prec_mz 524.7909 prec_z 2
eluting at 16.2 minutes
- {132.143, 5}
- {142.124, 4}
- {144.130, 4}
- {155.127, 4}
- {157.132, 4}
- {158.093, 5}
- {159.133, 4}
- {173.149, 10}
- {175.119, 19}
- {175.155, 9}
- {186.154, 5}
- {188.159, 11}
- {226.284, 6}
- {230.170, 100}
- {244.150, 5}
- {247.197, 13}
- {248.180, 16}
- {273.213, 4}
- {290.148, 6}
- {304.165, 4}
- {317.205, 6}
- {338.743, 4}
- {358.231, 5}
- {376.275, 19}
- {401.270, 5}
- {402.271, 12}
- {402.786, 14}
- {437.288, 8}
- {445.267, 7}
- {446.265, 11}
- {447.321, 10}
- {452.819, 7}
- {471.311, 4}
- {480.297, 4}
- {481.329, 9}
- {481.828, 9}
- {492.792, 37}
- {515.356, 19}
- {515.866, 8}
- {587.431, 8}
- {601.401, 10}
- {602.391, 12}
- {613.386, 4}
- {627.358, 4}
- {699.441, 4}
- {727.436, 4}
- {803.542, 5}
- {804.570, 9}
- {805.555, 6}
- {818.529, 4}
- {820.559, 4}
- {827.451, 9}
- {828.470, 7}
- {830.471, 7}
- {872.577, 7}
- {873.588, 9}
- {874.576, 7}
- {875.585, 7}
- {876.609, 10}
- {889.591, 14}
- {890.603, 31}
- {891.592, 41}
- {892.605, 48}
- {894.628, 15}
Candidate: (tmt)-QIAANM(ox)R, highly likely
Elemental formula: C40[13C]4H78N13[15N]O13S
Calculated monoisotopic mass: 1047.5698 Da
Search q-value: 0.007
Protein match: ATP-dependent RNA helicase DHX8 (DHX8, Q14562)
Location: 520-526
Organism: Homo sapiens
Precursor neutral mass: 1047.567 Da
Peaks accounted for:
230.17 → cleaved tag
492.79 → p-CH4SO^2
175.12 → y1
358.23 → b1
158.09 → y1-NH3
471.31 → b2
613.39 → b4
627.36 → y6-CH4SO

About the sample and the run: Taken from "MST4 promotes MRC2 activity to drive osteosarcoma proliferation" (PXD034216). Sample: Homo sapiens. Experimental condition: strain: SaOS-2; material: osteosarcoma cells; tmt mix: MST4 overexpression and empty vector control, three replicates each. Enzyme used for proteolysis: trypsin. Acquisition details: instrument Orbitrap Fusion, fragmentation HCD.